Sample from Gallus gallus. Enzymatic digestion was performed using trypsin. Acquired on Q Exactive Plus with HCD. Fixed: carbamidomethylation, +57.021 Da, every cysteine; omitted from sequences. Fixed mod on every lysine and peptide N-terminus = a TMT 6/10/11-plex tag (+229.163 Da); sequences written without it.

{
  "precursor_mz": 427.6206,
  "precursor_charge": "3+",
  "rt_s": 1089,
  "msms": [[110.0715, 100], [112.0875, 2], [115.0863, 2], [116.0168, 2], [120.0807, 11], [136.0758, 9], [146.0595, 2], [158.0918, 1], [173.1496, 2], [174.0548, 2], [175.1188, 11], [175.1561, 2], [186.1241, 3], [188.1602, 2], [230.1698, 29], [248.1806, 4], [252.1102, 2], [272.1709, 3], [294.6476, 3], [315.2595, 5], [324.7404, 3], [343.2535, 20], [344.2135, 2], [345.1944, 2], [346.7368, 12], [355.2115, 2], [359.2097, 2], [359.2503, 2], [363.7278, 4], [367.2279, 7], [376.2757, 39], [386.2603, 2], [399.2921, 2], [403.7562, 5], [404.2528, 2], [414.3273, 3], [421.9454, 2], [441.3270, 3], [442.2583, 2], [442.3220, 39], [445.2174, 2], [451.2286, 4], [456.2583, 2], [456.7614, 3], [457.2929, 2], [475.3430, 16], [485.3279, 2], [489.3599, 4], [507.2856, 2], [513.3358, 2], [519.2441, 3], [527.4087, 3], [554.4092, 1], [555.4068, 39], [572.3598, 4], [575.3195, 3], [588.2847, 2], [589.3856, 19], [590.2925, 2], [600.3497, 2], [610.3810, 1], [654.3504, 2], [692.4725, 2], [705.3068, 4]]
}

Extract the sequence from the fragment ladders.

The neutral mass of the precursor (m/z 427.6206, 3+) is 1279.840 Da.

y fragments, read from the C-terminus, starting with one water and one proton (19.018):
y1 376.2757: +357.2579 = K(+229.16)
y2 475.3430: +99.0673 = V
y3 589.3856: +114.0426 = N
Step from the last y ion to MH+: 691.46 = an unread stretch

The b ions, taken from the N-terminus, build up from a proton (1.007):
b1 343.2535: +342.2462 = L/I with the terminal +229.16
b2 442.3220: +99.0685 = V
b3 555.4068: +113.0848 = L/I
b4 692.4725: +137.0657 = H
What is left from the last b ion to MH+ less water: 570.36 = an unread stretch

Peptide match LVLHNVK; calc. mass 1279.838 Da. The ladders do not distinguish L from I.

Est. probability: 99%
Peak labels: 110.07: imm H, 230.17: cleaved tag, 252.11: internal HN, 315.26: a1, 343.25: b1, 346.74: b4²⁺, 355.21: y4-NH3²⁺, 359.25: y1-NH3, 363.73: y4²⁺, 376.28: y1, 403.76: b5²⁺, 414.33: a2, 421.95: precursor-NH3³⁺, 442.32: b2, 475.34: y2, 527.41: a3, 555.41: b3, 572.36: y3-NH3, 589.39: y3, 692.47: b4